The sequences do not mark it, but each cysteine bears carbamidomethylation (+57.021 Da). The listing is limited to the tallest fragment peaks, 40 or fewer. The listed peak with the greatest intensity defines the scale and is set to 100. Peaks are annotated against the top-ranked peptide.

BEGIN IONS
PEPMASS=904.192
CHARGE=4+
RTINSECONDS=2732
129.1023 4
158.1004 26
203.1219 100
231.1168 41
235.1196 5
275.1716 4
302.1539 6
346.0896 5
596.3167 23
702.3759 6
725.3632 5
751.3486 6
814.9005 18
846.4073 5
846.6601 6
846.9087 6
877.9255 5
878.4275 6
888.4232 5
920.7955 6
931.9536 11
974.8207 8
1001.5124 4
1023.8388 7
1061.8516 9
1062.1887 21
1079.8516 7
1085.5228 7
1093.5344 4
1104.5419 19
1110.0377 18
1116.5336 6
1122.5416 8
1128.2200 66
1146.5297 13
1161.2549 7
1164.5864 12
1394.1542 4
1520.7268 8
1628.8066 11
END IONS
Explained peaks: 275.1716 -> y3 | 596.3167 -> y6 | 725.3632 -> y7 | 888.4232 -> y8 | 1001.5124 -> y9 | 1116.5336 -> y10 | 1628.8066 -> y15 | 814.9005 -> y15 2+ | 931.9536 -> y17 2+ | 1110.0377 -> y21 2+ | 974.8207 -> y27 3+ | 1023.8388 -> y28 3+ | 1061.8516 -> y29 3+ | 1085.5228 -> y30 3+ | 1104.5419 -> y31 3+ | 1128.2200 -> y32 3+ | 1161.2549 -> y33 3+ | 231.1168 -> b2 | 302.1539 -> b3 | 129.1023 -> y1-H2O | 203.1219 -> a2 | 235.1196 -> int(PH) | 1062.1887 -> y29 3+ M+1
Ranked matches:
1. MVAGANFYIVGRDPAGMPHPETGKDLYEPSHGAK isolated at M+1: leaning, 80%
2. MVAGAN(deam)FYIVGRDPAGMPHPETGKDLYEPSHGAK: doubtful, 10%
Taxon: Homo sapiens
Precursor neutral mass: 3612.739 Da (M+1 peak)

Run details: Biological source: Homo sapiens. The digest was prepared with trypsin. How were the ions fragmented? By HCD.